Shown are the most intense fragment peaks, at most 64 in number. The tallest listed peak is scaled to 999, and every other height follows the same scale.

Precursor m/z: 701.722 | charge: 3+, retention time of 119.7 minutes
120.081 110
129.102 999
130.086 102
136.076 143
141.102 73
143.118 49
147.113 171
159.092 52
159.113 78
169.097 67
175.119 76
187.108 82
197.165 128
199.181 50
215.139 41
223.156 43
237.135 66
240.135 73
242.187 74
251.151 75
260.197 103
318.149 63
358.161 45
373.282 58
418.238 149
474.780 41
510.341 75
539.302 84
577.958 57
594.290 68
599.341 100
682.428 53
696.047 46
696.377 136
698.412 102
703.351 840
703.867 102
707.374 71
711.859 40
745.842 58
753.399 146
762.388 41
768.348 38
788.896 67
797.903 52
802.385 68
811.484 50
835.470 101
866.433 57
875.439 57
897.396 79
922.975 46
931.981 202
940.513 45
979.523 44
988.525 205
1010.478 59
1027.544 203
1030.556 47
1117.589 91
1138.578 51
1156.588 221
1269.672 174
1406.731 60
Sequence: PAALLDHYGISQQHIVAAAK (confidence 45%)
Interpreted peaks:
ion	m/z
y1	147.113
b2	169.097
b3	240.135
b11	1138.578
y1-H2O	129.102
y1-NH3	130.086
y14-NH3 2+	753.399
a2	141.102
parent-NH3 3+	696.047
imm(Y)	136.076

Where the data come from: The biological material was derived from Bombyx mori. Recorded for this sample: extract: HILIC glycopeptide enrichment, trypsin in-solution digest. The enzyme used for digestion was trypsin. Spectra from Q Exactive HF, fragmentation method HCD.